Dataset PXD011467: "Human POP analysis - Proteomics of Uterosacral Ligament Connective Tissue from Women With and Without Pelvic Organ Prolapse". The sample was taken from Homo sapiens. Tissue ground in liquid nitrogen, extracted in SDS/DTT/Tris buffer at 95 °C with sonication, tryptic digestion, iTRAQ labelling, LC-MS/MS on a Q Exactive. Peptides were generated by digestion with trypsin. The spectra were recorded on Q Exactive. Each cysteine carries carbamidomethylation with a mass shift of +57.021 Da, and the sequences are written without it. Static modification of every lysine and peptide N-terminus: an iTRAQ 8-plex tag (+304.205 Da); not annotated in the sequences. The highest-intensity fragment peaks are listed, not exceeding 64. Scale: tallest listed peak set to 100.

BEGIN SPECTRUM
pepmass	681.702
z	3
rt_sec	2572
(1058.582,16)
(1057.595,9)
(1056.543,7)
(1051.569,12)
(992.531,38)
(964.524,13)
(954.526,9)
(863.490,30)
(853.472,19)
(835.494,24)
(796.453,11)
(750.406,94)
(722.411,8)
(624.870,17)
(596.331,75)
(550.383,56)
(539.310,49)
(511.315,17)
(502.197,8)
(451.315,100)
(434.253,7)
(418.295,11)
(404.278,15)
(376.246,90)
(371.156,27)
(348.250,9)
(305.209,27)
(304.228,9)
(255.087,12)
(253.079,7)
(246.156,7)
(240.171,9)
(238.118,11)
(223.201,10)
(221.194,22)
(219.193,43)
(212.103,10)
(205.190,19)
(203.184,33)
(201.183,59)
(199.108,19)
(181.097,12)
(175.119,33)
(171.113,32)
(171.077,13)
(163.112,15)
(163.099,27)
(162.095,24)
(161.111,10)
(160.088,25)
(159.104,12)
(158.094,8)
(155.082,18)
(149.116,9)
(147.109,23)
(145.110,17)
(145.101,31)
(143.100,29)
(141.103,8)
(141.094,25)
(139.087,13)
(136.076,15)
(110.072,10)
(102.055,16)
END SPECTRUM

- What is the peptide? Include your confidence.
  AYGPGIEPTGN[Deamidated]MVK
Reliability: 95%

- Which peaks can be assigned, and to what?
  immonium E 102.055
immonium Y 136.076
int GP 155.082
int GI 171.113
int PT-H2O 181.097
int PT 199.108
int GPG 212.103
cleaved tag 305.209
a1 348.250
int PTGN[Deamidated] 371.156
b1 376.246
y1 451.315
int PTGN[Deamidated]M 502.197
a2 511.315
b2 539.310
y2 550.383
b3 596.331
a5 722.411
b5 750.406
y4 796.453
a6 835.494
y5 853.472
b6 863.490
y6 954.526
b7 992.531
y7 1051.569

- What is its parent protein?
  Filamin-A (FLNA, P21333), residues 286 to 299.

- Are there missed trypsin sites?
  Count: 0.

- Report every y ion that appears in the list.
  y1, y2, y4, y5, y6 and y7.

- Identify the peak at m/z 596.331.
  m/z 596.331 corresponds to b3, i.e. the first 3 residues (AYG), charge 1+.